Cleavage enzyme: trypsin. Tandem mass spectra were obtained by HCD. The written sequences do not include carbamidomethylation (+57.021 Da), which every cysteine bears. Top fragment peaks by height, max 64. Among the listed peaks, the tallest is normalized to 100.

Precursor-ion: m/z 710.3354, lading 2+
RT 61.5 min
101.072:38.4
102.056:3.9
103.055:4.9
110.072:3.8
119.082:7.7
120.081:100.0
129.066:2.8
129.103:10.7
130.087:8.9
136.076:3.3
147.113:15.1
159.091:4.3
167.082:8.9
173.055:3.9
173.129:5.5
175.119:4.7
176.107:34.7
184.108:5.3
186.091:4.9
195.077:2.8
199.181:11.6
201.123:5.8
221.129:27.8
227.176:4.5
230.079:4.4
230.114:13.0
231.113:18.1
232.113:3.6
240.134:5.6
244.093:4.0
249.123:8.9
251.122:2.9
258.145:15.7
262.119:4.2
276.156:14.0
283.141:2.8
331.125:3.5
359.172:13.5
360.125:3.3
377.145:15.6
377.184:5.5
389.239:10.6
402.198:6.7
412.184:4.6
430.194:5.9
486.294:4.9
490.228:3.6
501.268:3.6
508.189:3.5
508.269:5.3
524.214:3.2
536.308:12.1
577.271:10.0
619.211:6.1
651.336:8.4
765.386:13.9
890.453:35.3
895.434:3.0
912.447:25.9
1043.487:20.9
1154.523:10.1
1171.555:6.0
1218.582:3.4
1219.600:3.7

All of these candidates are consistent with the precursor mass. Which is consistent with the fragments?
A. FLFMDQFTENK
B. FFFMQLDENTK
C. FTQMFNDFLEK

FTQMFNDFLEK, listed as C.

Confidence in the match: 0.99
Explained peaks: 120.081 imm. F, 101.072 imm. Q, 221.129 a2, 912.447 y7, 1043.487 y8, 231.113 b2-H2O, 258.145 y2-H2O, 377.145 internal-FND, 147.113 y1, 276.156 y2, 765.386 y6, 359.172 b3-H2O, 230.114 internal-TQ, 536.308 y4, 129.103 y1-H2O, 389.239 y3, 1154.523 y9-NH3, 577.271 y9-H2O^2, 130.087 y1-NH3, 249.123 b2, 651.336 y5, 1171.555 y9, 377.184 b3, 230.079 internal-ND, 262.119 internal-FN, 102.056 imm. E, 490.228 internal-NDFL, 508.189 internal-MFND, 524.214 internal-FNDF